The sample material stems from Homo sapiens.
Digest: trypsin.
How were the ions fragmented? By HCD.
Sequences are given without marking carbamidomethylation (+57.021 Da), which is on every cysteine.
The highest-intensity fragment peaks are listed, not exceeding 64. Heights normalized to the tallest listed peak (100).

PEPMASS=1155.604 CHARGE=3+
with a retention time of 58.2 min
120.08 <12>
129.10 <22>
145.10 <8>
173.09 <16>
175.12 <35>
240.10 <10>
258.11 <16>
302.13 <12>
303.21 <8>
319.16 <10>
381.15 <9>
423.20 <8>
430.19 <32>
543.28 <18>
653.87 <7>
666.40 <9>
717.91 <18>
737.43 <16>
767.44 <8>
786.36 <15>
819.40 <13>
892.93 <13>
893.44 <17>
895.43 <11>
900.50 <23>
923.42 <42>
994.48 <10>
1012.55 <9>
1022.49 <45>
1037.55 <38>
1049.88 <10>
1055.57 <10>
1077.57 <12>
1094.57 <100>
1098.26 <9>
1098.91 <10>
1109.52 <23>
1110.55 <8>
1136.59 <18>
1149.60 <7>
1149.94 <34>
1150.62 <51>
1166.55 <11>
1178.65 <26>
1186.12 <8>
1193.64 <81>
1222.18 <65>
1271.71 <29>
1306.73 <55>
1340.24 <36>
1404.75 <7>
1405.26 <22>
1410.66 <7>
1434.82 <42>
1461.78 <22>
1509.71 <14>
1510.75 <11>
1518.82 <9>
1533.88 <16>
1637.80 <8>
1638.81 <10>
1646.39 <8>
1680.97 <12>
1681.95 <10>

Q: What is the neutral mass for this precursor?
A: 3463.790 Da [(m/z − 1.00728) × 3].

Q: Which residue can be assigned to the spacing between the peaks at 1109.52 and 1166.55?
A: The gap amounts to 57.03; the matching residue is glycine (G) at residue mass 57.02.

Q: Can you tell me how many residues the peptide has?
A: Number of residues: 30.

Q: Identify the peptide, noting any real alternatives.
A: TAEQINEHVSGPFVQFFVKIVGHYASYIKR [very strong, 99%]

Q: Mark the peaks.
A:
| m/z | ion |
|---|---|
| 175.12 | y1 +R |
| 303.21 | y2 +K |
| 666.40 | y5 +SYI |
| 737.43 | y6 +A |
| 900.50 | y7 +Y |
| 1037.55 | y8 +H |
| 1094.57 | y9 +G |
| 1193.64 | y10 +V |
| 1306.73 | y11 +I |
| 653.87 | y11 2+ |
| 1434.82 | y12 +K |
| 717.91 | y12 2+ |
| 1533.88 | y13 +V |
| 767.44 | y13 2+ |
| 1680.97 | y14 +F |
| 1178.65 | y20 2+ |
| 1222.18 | y21 2+ +S |
| 1271.71 | y22 2+ +V |
| 1340.24 | y23 2+ +H |
| 1404.75 | y24 2+ +E |
| 1461.78 | y25 2+ +N |
| 173.09 | b2 +TA |
| 302.13 | b3 +E |
| 430.19 | b4 +Q |
| 543.28 | b5 +I |
| 786.36 | b7 +NE |
| 923.42 | b8 +H |
| 1022.49 | b9 +V |
| 1109.52 | b10 +S |
| 1166.55 | b11 +G |
| 1410.66 | b13 +PF |
| 1637.80 | b15 +VQ |
| 819.40 | b15 2+ |
| 892.93 | b16 2+ +F |
| 1136.59 | b20 2+ |
| 1186.12 | b21 2+ +V |
| 145.10 | a2 |
| 895.43 | a8 |
| 1149.60 | p-H2O 3+ |
| 1149.94 | p-NH3 3+ |
| 240.10 | internal-EQ-H2O |
| 258.11 | internal-EQ |
| 381.15 | internal-NEH |
| 423.20 | internal-QFF |
| 120.08 | F immonium |
| 893.44 | b16 2+ 13C |
| 1638.81 | b15 13C |